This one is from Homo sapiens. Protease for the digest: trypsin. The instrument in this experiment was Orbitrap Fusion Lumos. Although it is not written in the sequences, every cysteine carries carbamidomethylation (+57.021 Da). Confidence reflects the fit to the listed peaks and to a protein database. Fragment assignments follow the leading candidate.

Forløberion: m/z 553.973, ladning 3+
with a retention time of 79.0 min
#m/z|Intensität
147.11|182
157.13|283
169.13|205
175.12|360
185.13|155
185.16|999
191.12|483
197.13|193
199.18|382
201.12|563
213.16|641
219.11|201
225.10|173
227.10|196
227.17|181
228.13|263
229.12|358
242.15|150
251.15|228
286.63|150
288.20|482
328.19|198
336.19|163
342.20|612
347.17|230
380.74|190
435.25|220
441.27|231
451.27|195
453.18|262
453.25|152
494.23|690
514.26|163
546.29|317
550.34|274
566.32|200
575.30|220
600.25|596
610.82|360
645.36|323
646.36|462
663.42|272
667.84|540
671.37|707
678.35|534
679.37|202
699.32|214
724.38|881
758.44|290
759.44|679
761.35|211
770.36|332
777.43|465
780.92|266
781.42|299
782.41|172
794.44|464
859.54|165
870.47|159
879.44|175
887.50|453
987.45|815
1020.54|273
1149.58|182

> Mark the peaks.
175.12: y1
288.20: y2
678.35: y5
777.43: y6
1020.54: y8
1149.58: y9
575.30: y9(2+)
610.82: y10(2+)
667.84: y11(2+)
724.38: y12(2+)
780.92: y13(2+)
213.16: b2
514.26: y4-17
185.16: a2
781.42: y13(2+) isotope

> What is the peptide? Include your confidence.
VLLNAEDKVFNEIR (very strong)
Probably mixed in: ISHLVLPVQPENALK, charge 3, m/z 553.33; its peaks: y1 147.11, b2 201.12, b4 451.27, b5 550.34, b6 663.42, y6 671.37, b8 859.54